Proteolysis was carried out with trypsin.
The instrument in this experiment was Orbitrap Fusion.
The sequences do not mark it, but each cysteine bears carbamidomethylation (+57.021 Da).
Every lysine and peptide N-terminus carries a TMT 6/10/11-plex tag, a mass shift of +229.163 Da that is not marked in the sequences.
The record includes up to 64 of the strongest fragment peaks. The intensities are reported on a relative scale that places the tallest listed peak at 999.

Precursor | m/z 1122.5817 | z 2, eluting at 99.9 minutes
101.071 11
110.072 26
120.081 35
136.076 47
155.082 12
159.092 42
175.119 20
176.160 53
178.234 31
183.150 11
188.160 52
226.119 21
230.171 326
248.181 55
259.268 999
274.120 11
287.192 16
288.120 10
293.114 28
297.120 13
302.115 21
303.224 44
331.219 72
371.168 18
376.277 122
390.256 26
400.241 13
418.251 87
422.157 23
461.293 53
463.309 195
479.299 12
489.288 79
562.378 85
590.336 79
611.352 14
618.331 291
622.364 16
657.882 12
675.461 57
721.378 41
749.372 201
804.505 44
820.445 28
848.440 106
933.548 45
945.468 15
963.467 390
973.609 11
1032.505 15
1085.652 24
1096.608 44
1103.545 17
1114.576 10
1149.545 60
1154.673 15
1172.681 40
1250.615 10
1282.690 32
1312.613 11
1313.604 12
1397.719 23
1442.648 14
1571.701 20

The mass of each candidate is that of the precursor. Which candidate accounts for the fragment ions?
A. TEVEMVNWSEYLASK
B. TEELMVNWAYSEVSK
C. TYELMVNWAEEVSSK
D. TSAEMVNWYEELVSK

Result: D, TSAEMVNWYEELVSK. The b and y ions that match come to 4 for A, 4 for B, 3 for C and 14 for D.

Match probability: 0.99
Labelled peaks: y1 (376.28), y2 (463.31), y3 (562.38), y4 (675.46), y5 (804.51), y6 (933.55), y7 (1096.61), y8 (1282.69), b1 (331.22), b2 (418.25), b3 (489.29), b4 (618.33), b5 (749.37), b6 (848.44), b2-H2O (400.24), a1 (303.22), a2 (390.26), a3 (461.29), a4 (590.34), a5 (721.38), a6 (820.45), internal SAE (288.12), internal YEE (422.16), imm Y (136.08), imm W (159.09), intact tag (230.17)
Probable co-eluting peptide: KQNQQSAAGQGQFGTEFASETNAQQVR (3+, m/z 1123.58): y1 (175.12), y9 (1032.51), b5 (1085.65), y10 (1103.55), b6 (1172.68), y11 (1250.62)